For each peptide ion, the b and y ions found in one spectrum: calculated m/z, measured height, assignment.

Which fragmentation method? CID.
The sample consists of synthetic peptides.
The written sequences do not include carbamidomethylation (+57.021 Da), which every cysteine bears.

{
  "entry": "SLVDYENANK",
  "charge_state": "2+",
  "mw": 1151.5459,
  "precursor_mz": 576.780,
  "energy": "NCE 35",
  "ions": {"201.123": [35, "b2"], "261.156": [9, "y2"], "300.192": [27, "b3"], "332.193": [6, "y3"], "415.219": [15, "b4"], "427.188": [1, "y7^2+"], "446.236": [15, "y4"], "476.722": [59, "y8^2+"], "533.264": [6, "y9^2+"], "707.325": [14, "b6"], "738.342": [31, "y6"], "821.368": [5, "b7"], "853.369": [97, "y7"], "892.405": [8, "b8"], "952.437": [100, "y8"], "1006.448": [6, "b9"]}
}

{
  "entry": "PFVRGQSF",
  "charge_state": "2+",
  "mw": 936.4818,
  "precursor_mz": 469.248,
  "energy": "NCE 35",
  "ions": {"166.086": [22, "y1"], "245.128": [38, "b2"], "253.118": [27, "y2"], "343.193": [16, "b6^2+"], "344.197": [5, "b3"], "386.709": [47, "b7^2+"], "420.722": [5, "y7^2+"], "438.198": [7, "y4"], "500.298": [18, "b4"], "557.319": [4, "b5"], "594.299": [22, "y5"], "685.378": [45, "b6"], "693.368": [100, "y6"], "772.410": [22, "b7"], "840.436": [35, "y7"]}
}

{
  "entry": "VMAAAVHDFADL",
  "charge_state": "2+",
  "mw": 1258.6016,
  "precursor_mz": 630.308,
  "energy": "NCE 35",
  "ions": {"231.116": [5, "b2"], "247.129": [9, "y2"], "302.153": [4, "b3"], "318.166": [3, "y3"], "359.164": [2, "y6^2+"], "373.190": [3, "b4"], "398.195": [4, "b8^2+"], "444.228": [5, "b5"], "465.234": [2, "y4"], "471.729": [5, "b9^2+"], "479.735": [3, "y9^2+"], "507.247": [14, "b10^2+"], "515.254": [6, "y10^2+"], "543.296": [7, "b6"], "564.761": [100, "b11^2+"], "580.261": [7, "y5"], "580.774": [7, "y11^2+"], "680.355": [2, "b7"], "717.320": [6, "y6"], "795.382": [4, "b8"], "816.389": [6, "y7"], "887.426": [8, "y8"], "942.450": [11, "b9"], "958.463": [6, "y9"], "1013.487": [31, "b10"], "1029.500": [16, "y10"], "1128.514": [8, "b11"], "1160.541": [1, "y11"]}
}

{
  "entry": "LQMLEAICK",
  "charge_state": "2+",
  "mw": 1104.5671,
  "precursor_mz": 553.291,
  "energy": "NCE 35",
  "ions": {"242.150": [31, "b2"], "307.143": [7, "y2"], "373.190": [12, "b3"], "420.228": [5, "y3"], "432.720": [1, "y7^2+"], "486.274": [6, "b4"], "491.265": [12, "y4"], "496.749": [7, "y8^2+"], "615.317": [5, "b5"], "620.307": [15, "y5"], "686.354": [3, "b6"], "733.391": [25, "y6"], "799.438": [5, "b7"], "864.432": [100, "y7"], "959.469": [5, "b8"], "992.490": [1, "y8"]}
}

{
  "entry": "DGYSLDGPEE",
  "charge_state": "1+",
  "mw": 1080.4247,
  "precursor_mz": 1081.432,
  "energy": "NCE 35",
  "ions": {"374.156": [16, "y3"], "423.151": [2, "b4"], "431.177": [30, "y4"], "536.235": [3, "b5"], "546.204": [36, "y5"], "651.262": [22, "b6"], "659.288": [23, "y6"], "708.284": [15, "b7"], "746.320": [40, "y7"], "805.336": [7, "b8"], "909.384": [16, "y8"], "934.379": [100, "b9"], "966.405": [3, "y9"]}
}

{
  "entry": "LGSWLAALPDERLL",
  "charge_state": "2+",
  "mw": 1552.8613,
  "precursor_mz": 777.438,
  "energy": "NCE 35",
  "ions": {"401.287": [2, "y3"], "444.224": [3, "b4"], "499.287": [1, "y9^2+"], "530.330": [14, "y4"], "555.830": [1, "y10^2+"], "557.308": [4, "b5"], "628.345": [7, "b6"], "645.357": [3, "y5"], "648.869": [2, "y11^2+"], "655.349": [12, "b12^2+"], "692.385": [2, "y12^2+"], "699.382": [17, "b7"], "711.891": [19, "b13^2+"], "720.896": [10, "y13^2+"], "742.409": [100, "y6"], "812.466": [24, "b8"], "855.493": [31, "y7"], "909.519": [1, "b9"], "926.531": [30, "y8"], "997.568": [29, "y9"], "1024.546": [3, "b10"], "1110.652": [6, "y10"], "1153.589": [1, "b11"], "1309.690": [1, "b12"]}
}

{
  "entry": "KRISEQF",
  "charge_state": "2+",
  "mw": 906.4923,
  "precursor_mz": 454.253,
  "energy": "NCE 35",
  "ions": {"166.086": [26, "y1"], "243.163": [1, "b4^2+"], "285.203": [12, "b2"], "294.145": [12, "y2"], "307.685": [12, "b5^2+"], "371.714": [100, "b6^2+"], "390.206": [7, "y6^2+"], "398.287": [14, "b3"], "423.187": [9, "y3"], "485.319": [4, "b4"], "510.219": [5, "y4"], "614.362": [50, "b5"], "623.304": [7, "y5"], "742.421": [30, "b6"], "779.405": [9, "y6"]}
}

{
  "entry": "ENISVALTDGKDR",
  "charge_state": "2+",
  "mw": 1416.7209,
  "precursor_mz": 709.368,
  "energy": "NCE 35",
  "ions": {"244.093": [8, "b2"], "290.146": [3, "y2"], "357.177": [6, "b3"], "438.233": [6, "y8^2+"], "475.262": [28, "y4"], "487.767": [3, "y9^2+"], "531.283": [22, "y10^2+"], "543.277": [6, "b5"], "587.825": [19, "y11^2+"], "590.289": [17, "y5"], "614.314": [3, "b6"], "644.846": [25, "y12^2+"], "691.337": [94, "y6"], "727.398": [3, "b7"], "804.421": [39, "y7"], "828.446": [3, "b8"], "875.458": [100, "y8"], "943.473": [6, "b9"], "974.527": [25, "y9"], "1061.559": [47, "y10"], "1174.643": [6, "y11"], "1243.616": [17, "b12"]}
}